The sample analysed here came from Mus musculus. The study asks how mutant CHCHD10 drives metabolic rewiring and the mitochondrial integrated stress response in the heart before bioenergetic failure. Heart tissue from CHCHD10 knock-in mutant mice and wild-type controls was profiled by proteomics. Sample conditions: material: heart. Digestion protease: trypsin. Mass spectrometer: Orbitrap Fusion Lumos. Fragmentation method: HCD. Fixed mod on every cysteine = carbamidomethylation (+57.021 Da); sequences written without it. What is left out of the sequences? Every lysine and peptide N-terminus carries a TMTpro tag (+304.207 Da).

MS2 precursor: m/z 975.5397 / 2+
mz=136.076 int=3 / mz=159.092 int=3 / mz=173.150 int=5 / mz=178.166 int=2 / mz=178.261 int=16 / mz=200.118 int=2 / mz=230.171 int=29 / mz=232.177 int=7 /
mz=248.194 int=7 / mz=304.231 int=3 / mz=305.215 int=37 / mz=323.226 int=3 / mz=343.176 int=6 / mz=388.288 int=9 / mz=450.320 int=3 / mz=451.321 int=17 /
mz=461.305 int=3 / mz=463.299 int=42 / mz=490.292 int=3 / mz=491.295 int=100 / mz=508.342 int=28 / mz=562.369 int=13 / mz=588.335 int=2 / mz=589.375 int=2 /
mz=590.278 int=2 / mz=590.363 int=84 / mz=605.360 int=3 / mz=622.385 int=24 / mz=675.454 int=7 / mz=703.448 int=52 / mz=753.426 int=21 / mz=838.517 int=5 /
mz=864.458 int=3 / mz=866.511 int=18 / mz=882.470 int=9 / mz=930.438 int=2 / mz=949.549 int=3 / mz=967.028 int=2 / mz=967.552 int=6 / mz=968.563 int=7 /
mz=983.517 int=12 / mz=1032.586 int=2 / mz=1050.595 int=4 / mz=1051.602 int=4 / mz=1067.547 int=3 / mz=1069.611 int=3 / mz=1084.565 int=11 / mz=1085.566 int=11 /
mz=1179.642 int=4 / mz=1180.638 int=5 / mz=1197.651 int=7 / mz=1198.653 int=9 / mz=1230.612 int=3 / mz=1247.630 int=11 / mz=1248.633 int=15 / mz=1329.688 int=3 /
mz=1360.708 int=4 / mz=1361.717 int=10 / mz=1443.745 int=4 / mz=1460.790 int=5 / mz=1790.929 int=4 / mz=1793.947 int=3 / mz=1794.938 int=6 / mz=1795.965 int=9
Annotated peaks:
451.321  y1
508.342  y2
622.385  y3
753.426  y4
882.470  y5
983.517  y6
1084.565  y7
1247.630  y8
1360.708  y9
491.295  b1
590.363  b2
703.448  b3
866.511  b4
967.552  b5
1197.651  b7
605.360  y3-NH3
864.458  y5-H2O
1067.547  y7-NH3
1230.612  y8-NH3
949.549  b5-H2O
1050.595  b6-H2O
1179.642  b7-H2O
463.299  a1
562.369  a2
675.454  a3
838.517  a4
967.028  parent-NH3(2+)
136.076  Imm-Y
159.092  Imm-W
305.215  tag ion
968.563  b5 M+1
1051.602  b6-H2O M+1
1085.566  y7 M+1
1180.638  b7-H2O M+1
1198.653  b7 M+1
1248.633  y8 M+1
Best candidate: WVIYTTEMNGK
Probability: 0.99
Theoretical neutral mass: 1949.0578 Da | Precursor error: +3.6 ppm | Share of listed intensity explained: 79% | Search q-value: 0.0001 | Protein match: NADH dehydrogenase [ubiquinone] 1 alpha subcomplex subunit 12 (Ndufa12, Q7TMF3) | Position in protein: 61-71 | Species: Mus musculus